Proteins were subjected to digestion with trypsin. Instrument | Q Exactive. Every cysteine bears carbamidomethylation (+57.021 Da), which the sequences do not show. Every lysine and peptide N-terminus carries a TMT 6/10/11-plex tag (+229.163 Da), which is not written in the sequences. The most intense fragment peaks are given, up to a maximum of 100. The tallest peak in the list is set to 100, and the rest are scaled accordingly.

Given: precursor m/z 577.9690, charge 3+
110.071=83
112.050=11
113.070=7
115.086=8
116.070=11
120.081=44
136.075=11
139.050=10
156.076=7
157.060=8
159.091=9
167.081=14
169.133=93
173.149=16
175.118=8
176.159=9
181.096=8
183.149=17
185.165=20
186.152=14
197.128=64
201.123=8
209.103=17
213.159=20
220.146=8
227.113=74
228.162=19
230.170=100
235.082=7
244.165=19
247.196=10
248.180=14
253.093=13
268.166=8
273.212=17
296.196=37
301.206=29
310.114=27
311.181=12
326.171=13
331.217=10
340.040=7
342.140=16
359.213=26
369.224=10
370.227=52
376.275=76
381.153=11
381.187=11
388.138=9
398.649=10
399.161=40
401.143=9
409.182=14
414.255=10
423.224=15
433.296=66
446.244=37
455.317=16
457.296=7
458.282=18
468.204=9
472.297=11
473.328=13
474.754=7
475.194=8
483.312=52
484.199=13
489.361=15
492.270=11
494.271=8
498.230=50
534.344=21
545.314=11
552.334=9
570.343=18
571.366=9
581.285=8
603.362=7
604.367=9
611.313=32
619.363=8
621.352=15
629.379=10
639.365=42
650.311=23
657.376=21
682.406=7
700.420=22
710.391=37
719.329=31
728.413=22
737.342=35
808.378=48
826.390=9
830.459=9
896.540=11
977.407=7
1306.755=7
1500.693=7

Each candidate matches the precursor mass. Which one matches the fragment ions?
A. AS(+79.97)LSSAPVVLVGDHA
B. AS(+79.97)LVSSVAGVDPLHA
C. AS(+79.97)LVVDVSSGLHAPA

A

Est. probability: 0.99
Peaks accounted for: y2 at 227.113 | y3 at 342.140 | y4 at 399.161 | y5 at 498.230 | y6 at 611.313 | b1 at 301.206 | b2 at 468.204 | b3 at 581.285 | b6 at 826.390 | y2-H2O at 209.103 | y4-H2O at 381.153 | b2-H3PO4 at 370.227 | b3-H3PO4 at 483.312 | b4-H3PO4 at 570.343 | b4-H2O at 650.311 | b5-H3PO4 at 657.376 | b5-H2O at 737.342 | b6-H3PO4 at 728.413 | b6-H2O at 808.378 | a1 at 273.212 | int. APV at 268.166 | int. PVV at 296.196 | int. GDH at 310.114 | int. VGDH at 409.182 | Imm-H at 110.071 | cleaved tag at 230.170